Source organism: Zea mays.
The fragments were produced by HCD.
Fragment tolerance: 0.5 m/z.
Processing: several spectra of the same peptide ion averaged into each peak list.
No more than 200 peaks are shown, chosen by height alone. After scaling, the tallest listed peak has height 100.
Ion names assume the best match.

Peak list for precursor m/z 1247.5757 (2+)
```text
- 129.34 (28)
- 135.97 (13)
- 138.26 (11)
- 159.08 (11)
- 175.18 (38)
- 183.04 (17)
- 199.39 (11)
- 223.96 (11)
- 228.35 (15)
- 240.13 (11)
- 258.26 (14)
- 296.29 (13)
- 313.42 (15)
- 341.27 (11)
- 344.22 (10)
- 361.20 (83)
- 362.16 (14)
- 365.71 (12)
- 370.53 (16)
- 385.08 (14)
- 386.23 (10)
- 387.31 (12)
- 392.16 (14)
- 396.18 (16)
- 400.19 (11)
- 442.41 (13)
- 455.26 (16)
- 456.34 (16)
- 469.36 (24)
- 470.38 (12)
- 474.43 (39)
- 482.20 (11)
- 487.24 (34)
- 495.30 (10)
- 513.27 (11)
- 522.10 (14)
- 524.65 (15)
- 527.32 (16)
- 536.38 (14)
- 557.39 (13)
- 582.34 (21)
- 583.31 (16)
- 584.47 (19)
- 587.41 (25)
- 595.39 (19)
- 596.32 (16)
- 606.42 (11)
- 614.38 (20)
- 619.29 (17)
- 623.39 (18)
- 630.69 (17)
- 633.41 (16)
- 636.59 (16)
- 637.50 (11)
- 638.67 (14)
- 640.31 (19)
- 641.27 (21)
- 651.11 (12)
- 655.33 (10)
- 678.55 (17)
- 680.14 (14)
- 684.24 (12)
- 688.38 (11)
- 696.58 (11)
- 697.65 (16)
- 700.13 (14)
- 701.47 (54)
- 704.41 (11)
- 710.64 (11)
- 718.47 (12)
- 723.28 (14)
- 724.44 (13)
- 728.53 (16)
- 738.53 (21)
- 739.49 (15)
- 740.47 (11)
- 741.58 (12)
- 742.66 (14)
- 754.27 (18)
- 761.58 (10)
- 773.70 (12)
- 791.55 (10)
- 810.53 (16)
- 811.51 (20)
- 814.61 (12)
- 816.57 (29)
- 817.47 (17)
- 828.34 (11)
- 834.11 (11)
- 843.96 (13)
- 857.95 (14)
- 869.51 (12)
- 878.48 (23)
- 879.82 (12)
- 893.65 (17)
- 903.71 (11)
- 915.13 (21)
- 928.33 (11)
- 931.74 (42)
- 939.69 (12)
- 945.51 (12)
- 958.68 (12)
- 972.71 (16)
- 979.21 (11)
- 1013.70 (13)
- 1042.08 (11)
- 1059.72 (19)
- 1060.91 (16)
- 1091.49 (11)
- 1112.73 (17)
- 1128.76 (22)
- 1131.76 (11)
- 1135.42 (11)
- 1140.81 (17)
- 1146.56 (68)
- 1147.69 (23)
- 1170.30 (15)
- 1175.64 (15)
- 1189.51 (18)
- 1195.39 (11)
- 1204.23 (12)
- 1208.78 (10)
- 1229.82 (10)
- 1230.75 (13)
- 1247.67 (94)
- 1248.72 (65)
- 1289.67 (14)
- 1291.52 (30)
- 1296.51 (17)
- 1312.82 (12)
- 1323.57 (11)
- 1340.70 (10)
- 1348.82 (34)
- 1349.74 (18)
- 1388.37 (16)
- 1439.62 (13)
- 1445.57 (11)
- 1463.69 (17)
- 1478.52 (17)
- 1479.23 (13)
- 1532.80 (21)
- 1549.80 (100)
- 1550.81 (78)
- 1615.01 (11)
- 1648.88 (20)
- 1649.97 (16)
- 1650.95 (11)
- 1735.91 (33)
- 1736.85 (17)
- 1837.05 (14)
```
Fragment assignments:
y13: 1549.80
y2: 361.20
y13 isotope: 1550.81
b12 or y9: 1146.56
y5: 701.47
y3: 474.43
y1: 175.18
y11: 1348.82
b5: 487.24
y15: 1735.91
y6: 816.57
y4: 587.41
b5-H2O: 469.36
y13-NH3: 1532.80
b7-NH3: 641.27
y14: 1648.88
y8: 1059.72
b7-H2O: 640.31
y11 isotope: 1349.74
y6 isotope: 817.47
y15 isotope: 1736.85
y14 isotope: 1649.97
y8 isotope: 1060.91
y2 isotope: 362.16
y16: 1837.05
y22 2+: 1204.23
b10: 945.51
b9-H2O: 828.34
y2-NH3: 344.22
Peptide matches:
1. SAEQANGTSVSNTTSQDDNLIWR (confidence 99%)
Elemental formula: C101H160N32O42
Residues whose order the peaks leave open: A2-A5, N6-G7, S11-N12, T13-S15, Q16-D17